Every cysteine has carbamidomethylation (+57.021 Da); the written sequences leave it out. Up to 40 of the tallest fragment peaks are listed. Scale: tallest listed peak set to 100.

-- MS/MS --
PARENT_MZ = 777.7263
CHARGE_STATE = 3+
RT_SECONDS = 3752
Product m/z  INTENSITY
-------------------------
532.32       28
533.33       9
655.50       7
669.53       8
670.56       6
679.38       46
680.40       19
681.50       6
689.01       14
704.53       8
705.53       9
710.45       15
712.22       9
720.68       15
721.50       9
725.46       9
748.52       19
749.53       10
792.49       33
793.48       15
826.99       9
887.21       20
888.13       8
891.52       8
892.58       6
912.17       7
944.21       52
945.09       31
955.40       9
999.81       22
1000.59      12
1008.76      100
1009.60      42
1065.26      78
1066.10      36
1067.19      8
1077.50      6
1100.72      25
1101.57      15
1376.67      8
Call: MAIENCVHPTTGEVIFPLFR (confident)
Molecular formula: C105H163N27O29S2
Precursor mass error: +0.8 ppm
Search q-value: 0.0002
Protein's organism: Trypanosoma cruzi
Neutral mass: 2330.157 Da
Stretches of unproven order: C6-H8, P9-T11, G12-E13, P17-R20
Peak assignments:
y4 532.32
y5 679.38
y6 792.49
y7 891.52
y9 1077.50
y12 1376.67
y12++ 689.01
y15++ 887.21
y16++ 944.21
y17++ 1008.76
y18++ 1065.26
y18+++ 710.45
y19++ 1100.72
b8 955.40
b13++ 720.68
b15++ 826.99
y13-H2O++ 748.52
b13-H2O++ or b13-NH3++ 712.22
y4 isotope 533.33
y5 isotope 680.40
y6 isotope 793.48
y7 isotope 892.58

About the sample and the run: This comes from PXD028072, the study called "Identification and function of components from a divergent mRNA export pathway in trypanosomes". Sample source (organism): Trypanosoma cruzi Dm28c. The sample: strain: Dm28c; genotype: wild type. Protein cleavage by trypsin. Instrument used: LTQ Orbitrap XL ETD. MS2 resolution: low (0.5 m/z tolerance).